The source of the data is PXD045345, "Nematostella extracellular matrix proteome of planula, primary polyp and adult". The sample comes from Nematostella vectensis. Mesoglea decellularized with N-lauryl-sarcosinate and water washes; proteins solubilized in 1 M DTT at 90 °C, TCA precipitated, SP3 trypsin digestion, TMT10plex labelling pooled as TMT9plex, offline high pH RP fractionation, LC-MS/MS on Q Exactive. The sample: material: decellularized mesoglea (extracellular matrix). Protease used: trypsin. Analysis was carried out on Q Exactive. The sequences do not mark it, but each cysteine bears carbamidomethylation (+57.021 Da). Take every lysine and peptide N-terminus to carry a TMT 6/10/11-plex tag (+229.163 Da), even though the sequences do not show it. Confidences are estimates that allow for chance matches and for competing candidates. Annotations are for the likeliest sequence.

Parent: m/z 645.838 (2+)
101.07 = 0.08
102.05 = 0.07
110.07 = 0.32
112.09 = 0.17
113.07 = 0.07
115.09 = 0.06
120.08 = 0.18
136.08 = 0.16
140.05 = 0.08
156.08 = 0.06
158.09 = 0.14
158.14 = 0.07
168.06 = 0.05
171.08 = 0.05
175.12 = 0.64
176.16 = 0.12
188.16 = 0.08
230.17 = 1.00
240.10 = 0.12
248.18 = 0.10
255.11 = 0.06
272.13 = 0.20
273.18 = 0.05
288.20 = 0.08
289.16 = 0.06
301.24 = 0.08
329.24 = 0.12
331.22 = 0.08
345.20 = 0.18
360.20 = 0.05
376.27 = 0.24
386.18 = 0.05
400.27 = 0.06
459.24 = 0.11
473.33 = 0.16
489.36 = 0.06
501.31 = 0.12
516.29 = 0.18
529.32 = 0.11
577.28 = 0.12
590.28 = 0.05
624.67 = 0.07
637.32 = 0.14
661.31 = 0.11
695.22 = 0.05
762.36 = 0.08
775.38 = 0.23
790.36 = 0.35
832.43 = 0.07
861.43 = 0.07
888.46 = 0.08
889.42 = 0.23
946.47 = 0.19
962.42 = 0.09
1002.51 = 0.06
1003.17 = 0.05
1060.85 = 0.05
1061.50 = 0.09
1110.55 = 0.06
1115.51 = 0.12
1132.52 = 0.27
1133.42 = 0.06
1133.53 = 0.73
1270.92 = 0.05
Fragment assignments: 102.05 imm(E); 112.09 imm(R-NH3); 158.09 y1-NH3; 175.12 y1; 230.17 tag ion; 272.13 y2-NH3; 289.16 y2; 345.20 b1; 459.24 b2; 501.31 y4; 590.28 b3; 637.32 precursor-NH3 2+; 661.31 b4; 762.36 a5; 790.36 b5; 832.43 y7; 861.43 a6; 889.42 b6; 946.47 y8; 1002.51 b7
Potential peptides: {"DNMAEVLNR": "99%"}
Elemental formula: C50[13C]4H92N15[15N]O18S
Cleavages seen: 8 of 8
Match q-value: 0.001
Source protein: Cilia- and flagella-associated protein 298 (NEMVEDRAFT_v1g216057, A7SR06)
Location: 106-114
Measured neutral mass: 1289.661 Da
Order taken from the database: none